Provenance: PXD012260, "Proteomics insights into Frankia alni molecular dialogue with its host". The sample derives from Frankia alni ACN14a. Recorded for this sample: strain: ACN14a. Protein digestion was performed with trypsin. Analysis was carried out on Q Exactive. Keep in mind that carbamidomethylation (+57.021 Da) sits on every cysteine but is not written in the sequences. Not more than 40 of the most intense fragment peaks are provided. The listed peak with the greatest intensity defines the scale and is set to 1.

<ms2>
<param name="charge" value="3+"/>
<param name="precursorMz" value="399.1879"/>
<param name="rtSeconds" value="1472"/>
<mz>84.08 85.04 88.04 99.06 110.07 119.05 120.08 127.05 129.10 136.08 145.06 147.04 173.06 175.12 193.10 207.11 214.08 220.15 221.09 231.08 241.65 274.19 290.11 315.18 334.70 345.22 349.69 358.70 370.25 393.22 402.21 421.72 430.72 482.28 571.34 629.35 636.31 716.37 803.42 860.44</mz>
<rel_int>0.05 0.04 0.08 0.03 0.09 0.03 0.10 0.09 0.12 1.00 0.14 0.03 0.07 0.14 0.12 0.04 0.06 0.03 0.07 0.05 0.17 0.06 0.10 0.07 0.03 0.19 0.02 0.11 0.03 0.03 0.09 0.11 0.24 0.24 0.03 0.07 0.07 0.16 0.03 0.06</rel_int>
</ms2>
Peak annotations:
  88.04 a1
  110.07 immonium H
  120.08 immonium F
  136.08 immonium Y
  145.06 a2
  173.06 b2
  175.12 y1
  193.10 internal GY-CO
  221.09 internal GY
  241.65 y4²⁺
  274.19 y2
  315.18 y5²⁺
  345.22 y3
  349.69 y6-H2O²⁺
  358.70 y6²⁺
  402.21 y7²⁺
  421.72 y8-H2O²⁺
  430.72 y8²⁺
  482.28 y4
  629.35 y5
  803.42 y7
  860.44 y8
Sequences that fit:
1) DGYGSSFHAVR	99%
Monoisotopic mass: 1194.5418 Da
Mass error: +0.1 ppm
Bond coverage: 9 of 10
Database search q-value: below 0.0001
Species: Frankia alni
Observed mass: 1194.542 Da
Order not shown by the fragments: D1-G2